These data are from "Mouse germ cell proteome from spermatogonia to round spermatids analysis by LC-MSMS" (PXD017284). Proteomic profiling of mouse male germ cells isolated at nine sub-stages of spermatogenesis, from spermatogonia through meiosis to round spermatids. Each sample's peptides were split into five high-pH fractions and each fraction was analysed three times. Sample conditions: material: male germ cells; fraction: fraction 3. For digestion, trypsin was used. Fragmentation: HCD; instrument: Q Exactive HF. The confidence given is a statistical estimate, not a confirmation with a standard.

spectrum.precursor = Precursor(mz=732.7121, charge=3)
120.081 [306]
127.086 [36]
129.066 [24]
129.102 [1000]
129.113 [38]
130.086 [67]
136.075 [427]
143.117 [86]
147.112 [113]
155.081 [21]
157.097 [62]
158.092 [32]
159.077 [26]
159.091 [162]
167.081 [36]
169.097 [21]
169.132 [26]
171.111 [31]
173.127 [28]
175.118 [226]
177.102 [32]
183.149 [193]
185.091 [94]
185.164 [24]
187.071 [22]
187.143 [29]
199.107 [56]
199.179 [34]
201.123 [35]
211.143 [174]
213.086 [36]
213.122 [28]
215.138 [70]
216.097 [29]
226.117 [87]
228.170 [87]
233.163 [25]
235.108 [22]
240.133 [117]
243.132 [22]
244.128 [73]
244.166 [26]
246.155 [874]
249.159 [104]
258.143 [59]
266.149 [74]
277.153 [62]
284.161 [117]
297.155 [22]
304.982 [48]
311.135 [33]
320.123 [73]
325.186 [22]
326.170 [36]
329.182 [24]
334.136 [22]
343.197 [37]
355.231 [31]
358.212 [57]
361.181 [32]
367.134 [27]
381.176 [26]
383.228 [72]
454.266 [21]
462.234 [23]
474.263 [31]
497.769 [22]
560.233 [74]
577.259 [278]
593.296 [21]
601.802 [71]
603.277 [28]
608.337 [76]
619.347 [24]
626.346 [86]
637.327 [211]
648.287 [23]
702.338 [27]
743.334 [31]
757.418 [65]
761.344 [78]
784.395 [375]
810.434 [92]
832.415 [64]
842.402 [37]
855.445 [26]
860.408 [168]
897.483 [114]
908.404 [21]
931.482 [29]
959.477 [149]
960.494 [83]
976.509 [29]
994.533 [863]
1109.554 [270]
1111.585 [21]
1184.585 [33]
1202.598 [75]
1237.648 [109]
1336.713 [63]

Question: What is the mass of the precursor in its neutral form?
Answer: Neutral mass: 2195.114 Da; formula: (m/z − 1.00728) × 3.

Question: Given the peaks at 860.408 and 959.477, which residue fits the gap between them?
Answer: The peaks are 99.069 apart, matching valine (V) with residue mass 99.068.

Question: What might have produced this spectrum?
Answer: KEGFDPSVVKDPLFYLDAR [very strong, 99%]

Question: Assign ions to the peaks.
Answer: F immonium 120.08; R immonium 129.11; Y immonium 136.08; internal-PS-CO 157.10; y1-NH3 158.09; internal-EG-CO 159.08; internal-PS-H2O 167.08; y1 175.12; internal-PL-CO 183.15; internal-PS 185.09; internal-EG 187.07; internal-PL 211.14; internal-DP 213.09; internal-VK 228.17; b2-H2O 240.13; internal-KD 244.13; y2 246.16; internal-YL-CO 249.16; b2 258.14; internal-PSV-H2O 266.15; internal-YL 277.15; internal-PSV 284.16; b3-H2O 297.16; internal-FY 311.14; internal-GFD 320.12; internal-DPL 326.17; internal-EGF 334.14; internal-VKD 343.20; internal-PLF 358.21; y3 361.18; b7 2+ 381.18; internal-PSVV 383.23; internal-KDPL 454.27; b4 462.23; y4 474.26; y8 2+ 497.77; b5-NH3 560.23; b5 577.26; b11-NH3 2+ 593.30; b11 2+ 601.80; internal-PSVVKD 626.35; y5 637.33; b7-H2O 743.33; b7 761.34; y6 784.40; y14 2+ 810.43; a8 832.42; b8-H2O 842.40; b8 860.41; y7 897.48; a9 931.48; b9 959.48; y8-H2O 976.51; y8 994.53; y9 1109.55; b11-H2O 1184.59; b11 1202.60; y10 1237.65; y11 1336.71

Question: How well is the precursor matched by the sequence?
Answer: Calculation gives m/z 732.7160, hence an error of -5.4 ppm.

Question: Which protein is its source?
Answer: Long-chain fatty acid transport protein 4 (Slc27a4, Q91VE0), residues 603 to 621.